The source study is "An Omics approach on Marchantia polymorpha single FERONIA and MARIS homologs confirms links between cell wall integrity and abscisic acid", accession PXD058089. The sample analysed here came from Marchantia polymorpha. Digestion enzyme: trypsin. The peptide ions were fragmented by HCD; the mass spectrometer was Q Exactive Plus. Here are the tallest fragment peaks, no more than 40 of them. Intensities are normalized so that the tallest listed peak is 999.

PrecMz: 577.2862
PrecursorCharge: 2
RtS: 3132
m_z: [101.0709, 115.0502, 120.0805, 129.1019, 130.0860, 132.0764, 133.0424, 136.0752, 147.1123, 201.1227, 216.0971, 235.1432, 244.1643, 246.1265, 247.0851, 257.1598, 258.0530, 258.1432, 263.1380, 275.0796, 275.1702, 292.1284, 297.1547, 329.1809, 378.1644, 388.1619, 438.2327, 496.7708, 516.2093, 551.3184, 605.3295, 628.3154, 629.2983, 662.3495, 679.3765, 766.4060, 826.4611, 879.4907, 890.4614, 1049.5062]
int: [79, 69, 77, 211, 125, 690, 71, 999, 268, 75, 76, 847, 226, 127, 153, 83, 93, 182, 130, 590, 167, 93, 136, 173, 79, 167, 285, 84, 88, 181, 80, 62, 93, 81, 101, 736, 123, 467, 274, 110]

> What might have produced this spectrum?
NC[Carbamidomethyl]LSQLYQK
How sure: 99%

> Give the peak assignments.
101.0709 (immonium Q), 129.1019 (y1-H2O+), 130.0860 (y1-NH3+), 133.0424 (immonium C(cam)), 136.0752 (immonium Y), 147.1123 (y1+), 201.1227 (int LS), 216.0971 (int SQ), 247.0851 (a2+), 257.1598 (y2-H2O+), 258.0530 (b2-NH3+), 258.1432 (y2-NH3+), 275.0796 (b2+), 275.1702 (y2+), 292.1284 (int YQ), 329.1809 (int LSQ), 388.1619 (b3+), 438.2327 (y3+), 551.3184 (y4+), 662.3495 (y5-NH3+), 679.3765 (y5+), 766.4060 (y6+), 879.4907 (y7+)

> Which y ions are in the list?
y1, y2, y3, y4, y5, y6 and y7.

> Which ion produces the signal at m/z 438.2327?
It is y3+ at m/z 438.2327: the last 3 residues (YQK), charge 1+.